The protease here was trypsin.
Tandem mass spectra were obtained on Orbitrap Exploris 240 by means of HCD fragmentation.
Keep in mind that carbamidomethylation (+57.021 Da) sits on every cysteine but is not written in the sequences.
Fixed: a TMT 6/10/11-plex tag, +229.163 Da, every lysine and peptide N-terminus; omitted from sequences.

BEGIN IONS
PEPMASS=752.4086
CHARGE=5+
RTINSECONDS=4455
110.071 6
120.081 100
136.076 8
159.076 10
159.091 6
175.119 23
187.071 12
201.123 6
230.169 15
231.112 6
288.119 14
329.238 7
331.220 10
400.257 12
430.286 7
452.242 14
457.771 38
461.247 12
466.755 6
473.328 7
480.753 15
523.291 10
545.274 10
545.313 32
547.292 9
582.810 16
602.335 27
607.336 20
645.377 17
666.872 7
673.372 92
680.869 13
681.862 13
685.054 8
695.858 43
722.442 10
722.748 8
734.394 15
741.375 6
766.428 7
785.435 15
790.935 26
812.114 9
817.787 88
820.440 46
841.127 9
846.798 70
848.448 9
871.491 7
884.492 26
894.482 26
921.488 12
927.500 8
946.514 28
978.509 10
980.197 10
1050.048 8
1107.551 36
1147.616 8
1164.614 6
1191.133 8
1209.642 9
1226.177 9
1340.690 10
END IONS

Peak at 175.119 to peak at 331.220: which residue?
Gap: 156.101 | Match: arginine (R) | Residue mass: 156.101

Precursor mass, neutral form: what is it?
Using (m/z − 1.00728) × 5, the mass is 3757.007 Da.

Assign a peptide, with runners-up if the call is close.
1) VTN(deam)GAFTGEISPGMIKDLGATWVVLGHSERR	99%

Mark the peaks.
175.119 [y(1)] | 331.220 [y(2)] | 547.292 [y(4)] | 741.375 [y(6)] | 734.394 [y(13)++] | 790.935 [y(14)++] | 848.448 [y(15)++] | 685.054 [y(16)+++] | 722.748 [y(17)+++] | 766.428 [y(18)+++] | 785.435 [y(19)+++] | 1226.177 [y(20)++] | 817.787 [y(20)+++] | 846.798 [y(21)+++] | 884.492 [y(22)+++] | 927.500 [y(23)+++] | 946.514 [y(24)+++] | 980.197 [y(25)+++] | 329.238 [b(1)] | 430.286 [b(2)] | 545.313 [b(3)] | 602.335 [b(4)] | 673.372 [b(5)] | 820.440 [b(6)] | 921.488 [b(7)] | 978.509 [b(8)] | 1107.551 [b(9)] | 645.377 [a(5)] | 159.076 [int(TG)] | 187.071 [int(GE)] | 201.123 [int(IS)] | 288.119 [int(TGE)] | 871.491 [int(PGMIKD)] | 110.071 [Imm-H] | 120.081 [Imm-F] | 159.091 [Imm-W] | 230.169 [cleaved tag]

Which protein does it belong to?
Triosephosphate isomerase (Tpi1, P17751), residues 70 to 100.

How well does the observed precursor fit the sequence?
By calculation the m/z is 752.4078, which means an error of +1.0 ppm.